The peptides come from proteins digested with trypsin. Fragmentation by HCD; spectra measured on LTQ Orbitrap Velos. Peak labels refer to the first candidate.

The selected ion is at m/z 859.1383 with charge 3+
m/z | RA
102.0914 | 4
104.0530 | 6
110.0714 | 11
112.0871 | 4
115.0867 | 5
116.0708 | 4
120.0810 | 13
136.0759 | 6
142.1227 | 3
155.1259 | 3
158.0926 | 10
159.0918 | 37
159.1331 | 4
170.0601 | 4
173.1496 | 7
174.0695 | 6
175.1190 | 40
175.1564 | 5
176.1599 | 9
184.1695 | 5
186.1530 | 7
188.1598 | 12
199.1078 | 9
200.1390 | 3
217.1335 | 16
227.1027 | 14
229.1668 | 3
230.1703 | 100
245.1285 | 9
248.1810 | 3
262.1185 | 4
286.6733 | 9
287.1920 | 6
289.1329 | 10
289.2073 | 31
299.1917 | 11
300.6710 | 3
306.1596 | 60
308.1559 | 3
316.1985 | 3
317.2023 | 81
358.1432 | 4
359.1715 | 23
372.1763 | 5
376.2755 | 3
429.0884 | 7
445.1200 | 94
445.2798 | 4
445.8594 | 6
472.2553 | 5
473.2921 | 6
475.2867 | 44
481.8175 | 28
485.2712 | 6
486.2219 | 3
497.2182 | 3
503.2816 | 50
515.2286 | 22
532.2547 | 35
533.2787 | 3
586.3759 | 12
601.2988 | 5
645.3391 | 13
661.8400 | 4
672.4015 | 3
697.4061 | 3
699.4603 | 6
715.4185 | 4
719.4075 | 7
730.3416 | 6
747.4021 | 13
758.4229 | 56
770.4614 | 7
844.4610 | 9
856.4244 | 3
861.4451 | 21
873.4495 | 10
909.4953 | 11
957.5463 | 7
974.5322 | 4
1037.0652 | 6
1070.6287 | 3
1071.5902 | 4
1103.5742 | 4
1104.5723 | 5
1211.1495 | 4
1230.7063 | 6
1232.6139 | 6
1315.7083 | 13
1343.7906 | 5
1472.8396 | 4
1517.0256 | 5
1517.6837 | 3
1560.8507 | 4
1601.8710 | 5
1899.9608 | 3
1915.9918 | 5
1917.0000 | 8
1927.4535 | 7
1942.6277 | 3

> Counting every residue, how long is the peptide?
17 residues long.

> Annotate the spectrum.
230.1703 whole tag | 317.2023 b1 | 306.1596 y2 | 758.4229 y6 | 503.2816 b2 | 475.2867 a2 | 175.1190 y1 | 159.0918 immonium W | 532.2547 y4 | 289.2073 a1 | 359.1715 int. PFN | 515.2286 y4-NH3 | 861.4451 b5 | 217.1335 int. PF-CO | 227.1027 int. PE | 747.4021 b4 | 645.3391 y5 | 120.0810 immonium F | 586.3759 int. IK[+229.1629]D | 909.4953 b11^2+ | 289.1329 y2-NH3 | 873.4495 y7 | 158.0926 y1-NH3 | 245.1285 int. PF | 199.1078 int. PE-CO | 719.4075 a4 | 104.0530 immonium M | 699.4603 int. IK[+229.1629]DL | 473.2921 int. K[+229.1629]D | 730.3416 int. PFNLEE | 1037.0652 y15^2+ | 1230.7063 y8 | 485.2712 b2-H2O | 1232.6139 b8 | 472.2553 int. PFNL | 1601.8710 y11 | 1343.7906 y9 | 601.2988 int. PFNLE | 1104.5723 b7 iso1 | 372.1763 int. LEE | 715.4185 int. EIK[+229.1629]D | 358.1432 int. PEM | 1472.8396 y10 | 262.1185 int. FN | 1103.5742 b7 | 112.0871 immonium R-NH3 | 974.5322 b6 | 672.4015 y9^2+ | 856.4244 y7-NH3 | 486.2219 int. NLEE

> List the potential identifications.
[+229.1629]-SWPFNLEEIK[+229.1629]DLLPEMR
Confidence: 99%